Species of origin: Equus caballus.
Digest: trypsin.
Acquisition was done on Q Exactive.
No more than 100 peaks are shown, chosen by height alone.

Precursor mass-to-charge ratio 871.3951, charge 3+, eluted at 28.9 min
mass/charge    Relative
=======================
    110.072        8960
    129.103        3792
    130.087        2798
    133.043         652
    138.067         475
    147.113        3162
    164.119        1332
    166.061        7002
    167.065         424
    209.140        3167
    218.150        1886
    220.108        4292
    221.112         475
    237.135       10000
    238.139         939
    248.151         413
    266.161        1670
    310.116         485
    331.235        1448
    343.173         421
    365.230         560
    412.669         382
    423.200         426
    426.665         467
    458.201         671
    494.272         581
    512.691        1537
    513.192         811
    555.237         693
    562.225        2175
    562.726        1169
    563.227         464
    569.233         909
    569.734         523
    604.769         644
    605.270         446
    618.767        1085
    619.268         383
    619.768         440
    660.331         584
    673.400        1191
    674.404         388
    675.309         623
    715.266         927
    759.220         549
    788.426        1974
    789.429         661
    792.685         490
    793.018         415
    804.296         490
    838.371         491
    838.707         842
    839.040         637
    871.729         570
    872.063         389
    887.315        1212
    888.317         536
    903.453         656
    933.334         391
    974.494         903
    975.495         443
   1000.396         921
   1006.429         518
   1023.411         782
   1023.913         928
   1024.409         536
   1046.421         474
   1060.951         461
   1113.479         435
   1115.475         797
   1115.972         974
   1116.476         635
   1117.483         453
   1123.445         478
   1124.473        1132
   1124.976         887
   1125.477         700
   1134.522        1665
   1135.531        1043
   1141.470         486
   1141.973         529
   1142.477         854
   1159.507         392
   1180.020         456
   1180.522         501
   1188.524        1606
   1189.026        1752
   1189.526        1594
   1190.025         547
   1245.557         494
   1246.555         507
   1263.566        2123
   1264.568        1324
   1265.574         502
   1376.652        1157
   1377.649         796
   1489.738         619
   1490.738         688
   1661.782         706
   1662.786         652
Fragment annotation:
ion	m/z
y1	147.113
y2	218.150
y3	331.235
y6	673.400
y7	788.426
y8	903.453
y9	974.494
y10	1134.522
y11	1263.566
y12	1376.652
y13	1489.738
y15	1661.782
y19++	1124.473
y20++	1188.524
y20+++	792.685
y21+++	838.371
b2	237.135
b3	365.230
b4	494.272
b9	1123.445
b9++	562.225
b10++	618.767
b11++	675.309
b19++	1141.470
y1-H2O	129.103
y1-NH3	130.087
y11-H2O	1245.557
y19-H2O++	1115.475
a2	209.140
internal-HK	266.161
internal-HGD	310.116
internal-DRA	343.173
internal-HGDL	423.200
internal-ADDR	458.201
internal-HKEC[Carbamidomethyl]	555.237
immonium H	110.072
immonium C(cam)	133.043
b2 M+1	238.139
b9++ M+1	562.726
b9++ M+2	563.227
b10++ M+1	619.268
b10++ M+2	619.768
y6 M+1	674.404
y7 M+1	789.429
y20+++ M+1	793.018
y21+++ M+1	838.707
y21+++ M+2	839.040
y9 M+1	975.495
y19-H2O++ M+1	1115.972
y19-H2O++ M+2	1116.476
y19++ M+1	1124.976
y19++ M+2	1125.477
y10 M+1	1135.531
b19++ M+1	1141.973
b19++ M+2	1142.477
y20++ M+1	1189.026
y20++ M+2	1189.526
y20++ M+3	1190.025
y11-H2O M+1	1246.555
y11 M+1	1264.568
y11 M+2	1265.574
y12 M+1	1377.649
y13 M+1	1490.738
y15 M+1	1662.786
Peptide: VHKEC[Carbamidomethyl]C[Carbamidomethyl]HGDLLEC[Carbamidomethyl]ADDRADLAK (99%)
Formula: C105H170N34O38S3; Theoretical neutral mass: 2611.1577 Da; Mass error: +2.2 ppm; Measured neutral mass: 2611.163 Da; Stretches of unproven order: C5-H7, G8-D9, R17-D19